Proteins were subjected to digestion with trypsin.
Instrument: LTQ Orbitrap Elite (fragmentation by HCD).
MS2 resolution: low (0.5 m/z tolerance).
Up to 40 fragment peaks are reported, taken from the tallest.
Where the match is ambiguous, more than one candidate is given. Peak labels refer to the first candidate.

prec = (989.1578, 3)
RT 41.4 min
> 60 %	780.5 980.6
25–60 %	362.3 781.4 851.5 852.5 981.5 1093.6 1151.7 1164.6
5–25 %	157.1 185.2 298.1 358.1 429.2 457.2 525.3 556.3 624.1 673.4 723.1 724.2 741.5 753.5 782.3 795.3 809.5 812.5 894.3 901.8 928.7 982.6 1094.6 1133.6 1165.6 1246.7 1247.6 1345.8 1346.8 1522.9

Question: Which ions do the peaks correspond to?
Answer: 157.1 a2+; 185.2 b2+; 362.3 y3+; 525.3 y4+; 556.3 b6+; 624.1 b13++; 673.4 b14++; 723.1 b15++; 741.5 b8+; 780.5 y7+; 781.4 y7+ 13C; 812.5 b9+; 851.5 y8+; 852.5 y8+ 13C; 901.8 b18++; 980.6 y9+; 981.5 y9+ 13C; 1093.6 y10+; 1094.6 y10+ 13C; 1133.6 b12+; 1164.6 y11+; 1165.6 y11+ 13C; 1246.7 b13+; 1247.6 b13+ 13C; 1345.8 b14+; 1346.8 b14+ 13C

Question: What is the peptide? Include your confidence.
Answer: AILSGNNAASM(+15.99)SIVVNNEAIEAPSAYTNK
ID confidence: firm
Next best: none

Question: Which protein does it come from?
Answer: Copper amine oxidase domain protein (Ccel_0901, B8I8P0, Ruminiclostridium cellulolyticum), residues 219 to 247.

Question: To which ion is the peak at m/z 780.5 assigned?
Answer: Peak at m/z 780.5, assigned y7+: the last 7 residues (PSAYTNK), charge 1+.